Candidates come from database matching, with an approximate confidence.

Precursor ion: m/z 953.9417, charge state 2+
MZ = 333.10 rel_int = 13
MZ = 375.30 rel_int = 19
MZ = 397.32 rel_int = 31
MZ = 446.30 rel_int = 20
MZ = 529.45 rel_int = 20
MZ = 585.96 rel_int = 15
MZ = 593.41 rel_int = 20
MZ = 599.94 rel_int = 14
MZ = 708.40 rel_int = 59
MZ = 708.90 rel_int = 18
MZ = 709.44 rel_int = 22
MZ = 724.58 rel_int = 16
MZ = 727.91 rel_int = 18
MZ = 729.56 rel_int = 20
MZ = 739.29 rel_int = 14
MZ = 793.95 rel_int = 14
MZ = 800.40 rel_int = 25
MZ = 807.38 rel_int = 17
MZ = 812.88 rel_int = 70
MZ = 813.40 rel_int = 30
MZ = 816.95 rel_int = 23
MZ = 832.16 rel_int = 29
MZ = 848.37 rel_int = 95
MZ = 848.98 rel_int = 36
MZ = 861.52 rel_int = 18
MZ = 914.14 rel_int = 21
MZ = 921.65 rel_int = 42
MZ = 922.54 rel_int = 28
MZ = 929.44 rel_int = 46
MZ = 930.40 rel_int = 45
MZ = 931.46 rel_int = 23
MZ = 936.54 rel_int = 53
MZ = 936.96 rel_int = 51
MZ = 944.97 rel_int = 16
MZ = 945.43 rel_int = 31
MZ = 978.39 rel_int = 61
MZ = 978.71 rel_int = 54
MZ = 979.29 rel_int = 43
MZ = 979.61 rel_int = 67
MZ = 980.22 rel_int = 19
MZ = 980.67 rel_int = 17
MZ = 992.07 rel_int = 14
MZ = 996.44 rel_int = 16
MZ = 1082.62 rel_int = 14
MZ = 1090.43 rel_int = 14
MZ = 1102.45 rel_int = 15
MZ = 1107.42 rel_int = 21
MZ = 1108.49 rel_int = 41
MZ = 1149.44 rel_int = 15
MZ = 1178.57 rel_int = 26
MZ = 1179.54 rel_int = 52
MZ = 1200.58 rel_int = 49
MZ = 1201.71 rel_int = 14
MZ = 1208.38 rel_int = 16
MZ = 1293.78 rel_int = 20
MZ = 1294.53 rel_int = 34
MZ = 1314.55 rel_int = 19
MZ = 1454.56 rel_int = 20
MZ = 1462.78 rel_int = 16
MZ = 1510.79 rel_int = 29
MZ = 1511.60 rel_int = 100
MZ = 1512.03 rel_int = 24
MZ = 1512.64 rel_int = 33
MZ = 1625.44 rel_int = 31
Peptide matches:
#1 IVAIGC[+57.0215]DAEGNVDM[+15.9949]ADLK (confidence 99%)
Mods: carbamidomethylation on C6 and oxidation on M14 | Precursor mass error: -6.5 ppm | Intensity explained: 28% | Observed mass: 1905.869 Da
Assignments:
375.30  y(3) +DLK
446.30  y(4) +A
593.41  y(5) +M[+15.9949]
708.40  y(6) +D
807.38  y(7) +V
921.65  y(8) +N
978.39  y(9) +G
1107.42  y(10) +E
1178.57  y(11) +A
1293.78  y(12) +D
1510.79  y(14) +GC[+57.0215]
397.32  b(4)
729.56  b(7) +GC[+57.0215]D
800.40  b(8) +A
929.44  b(9) +E
1314.55  b(13)
1082.62  b(11)-H2O
945.43  p-H2O^2
922.54  y(8) isotope

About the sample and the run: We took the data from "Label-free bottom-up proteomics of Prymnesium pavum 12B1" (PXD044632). Sample origin: Prymnesium parvum. Conditions of this sample: strain: 12B1; material: lyophilized cell pellet; extract: tryptic peptides (urea/SDS lysate). Proteolysis: trypsin. How were the spectra acquired? On Orbitrap Fusion, using CID. The fragment scans are low resolution (about ±0.5 m/z).